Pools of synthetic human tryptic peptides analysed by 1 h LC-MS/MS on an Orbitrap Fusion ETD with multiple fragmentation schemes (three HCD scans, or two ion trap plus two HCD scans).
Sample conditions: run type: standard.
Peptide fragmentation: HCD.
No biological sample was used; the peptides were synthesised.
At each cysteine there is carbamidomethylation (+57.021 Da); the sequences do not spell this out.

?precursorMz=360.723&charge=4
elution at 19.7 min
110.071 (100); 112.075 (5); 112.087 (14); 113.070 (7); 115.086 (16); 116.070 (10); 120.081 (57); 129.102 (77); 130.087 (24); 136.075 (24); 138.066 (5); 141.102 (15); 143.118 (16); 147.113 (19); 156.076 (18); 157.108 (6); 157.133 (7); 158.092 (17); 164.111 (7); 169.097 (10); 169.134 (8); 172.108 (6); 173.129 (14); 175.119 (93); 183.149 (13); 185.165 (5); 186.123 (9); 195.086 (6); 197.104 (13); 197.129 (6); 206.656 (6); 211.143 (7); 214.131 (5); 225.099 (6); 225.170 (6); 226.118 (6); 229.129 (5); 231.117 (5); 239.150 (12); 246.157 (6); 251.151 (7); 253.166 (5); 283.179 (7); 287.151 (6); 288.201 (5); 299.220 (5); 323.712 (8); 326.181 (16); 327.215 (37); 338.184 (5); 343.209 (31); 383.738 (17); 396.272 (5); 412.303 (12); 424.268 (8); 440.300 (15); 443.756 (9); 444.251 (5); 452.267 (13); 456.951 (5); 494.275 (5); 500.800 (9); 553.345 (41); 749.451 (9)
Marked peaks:
175.119: y1
246.157: y2
343.209: y3
172.108: y3++
553.345: y5
383.738: y7++
452.267: y8++
500.800: y9++
456.951: y12+++
327.215: b3
164.111: b3++
440.300: b4
157.108: y1-H2O
158.092: y1-NH3
229.129: y2-NH3
326.181: y3-NH3
749.451: y7-NH3
443.756: y8-NH3++
143.118: a2
299.220: a3
412.303: a4
141.102: int. PA-CO
169.097: int. PA
183.149: int. LP-CO
195.086: int. HG
211.143: int. LP
214.131: int. GR
424.268: int. GRPL
110.071: imm H
112.087: imm R-NH3
Top hit: AVRLPHGRPLPAR 99%
Formula: C64H110N24O14
Precursor neutral mass: 1438.863 Da
Order taken from the database: V2-R3, G7-R8, P9-L10